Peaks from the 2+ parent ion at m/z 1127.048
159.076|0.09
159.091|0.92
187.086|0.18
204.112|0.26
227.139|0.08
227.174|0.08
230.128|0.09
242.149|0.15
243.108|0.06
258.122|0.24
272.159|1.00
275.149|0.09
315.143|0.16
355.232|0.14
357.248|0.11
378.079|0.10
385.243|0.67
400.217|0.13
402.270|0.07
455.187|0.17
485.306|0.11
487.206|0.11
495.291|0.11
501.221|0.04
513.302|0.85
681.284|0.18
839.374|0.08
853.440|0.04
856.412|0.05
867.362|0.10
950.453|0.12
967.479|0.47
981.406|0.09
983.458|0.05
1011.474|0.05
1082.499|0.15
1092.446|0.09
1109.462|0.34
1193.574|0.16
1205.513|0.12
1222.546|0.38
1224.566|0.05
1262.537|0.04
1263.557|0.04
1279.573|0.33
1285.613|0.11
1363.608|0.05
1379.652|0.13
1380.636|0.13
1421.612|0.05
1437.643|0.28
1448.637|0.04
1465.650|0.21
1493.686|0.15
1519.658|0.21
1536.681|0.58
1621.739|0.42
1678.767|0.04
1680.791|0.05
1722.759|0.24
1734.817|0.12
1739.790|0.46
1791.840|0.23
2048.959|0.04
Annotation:
b2	159.076
Imm-W	159.091
y1-H2O	187.086
internal LL	227.174
internal LQ	242.149
internal NQ	243.108
y2-H2O	258.122
b3	272.159
internal GWA	315.143
internal LLQ	355.232
a4	357.248
b4	385.243
internal PENN	455.187
a5	485.306
b5-H2O	495.291
y4-H2O	501.221
b5	513.302
internal PENNPE	681.284
b8	853.440
b9-NH3	950.453
b9	967.479
b11	1193.574
b12	1379.652
b13	1493.686
b14	1621.739
y14-H2O	1722.759
b15	1734.817
b16	1791.840
b18	2048.959
Proposed peptide: SALLQPENNPEWNQLGWAW 0.90
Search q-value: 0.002
Measured neutral mass: 2252.081 Da

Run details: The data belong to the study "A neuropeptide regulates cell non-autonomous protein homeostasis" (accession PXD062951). Sample species: Caenorhabditis elegans. The study asks how activating the endoplasmic reticulum unfolded protein response in glia signals to peripheral tissues in C. elegans, and which neuropeptides are involved. Endogenous neuropeptides were profiled in day 2 adult worms from different strains, with ten replicates per strain, alongside genetic screens that pointed to FLP-17. Recorded for this sample: material: whole worms (adult hermaphrodites); time: day 2 of adulthood; medium: liquid culture with E. coli OP50; extract: methanol/water/acetic acid peptide extract, delipidated, size-excluded, C18 desalted. Enzyme field: none; sample not digested. For these measurements the instrument was Q Exactive.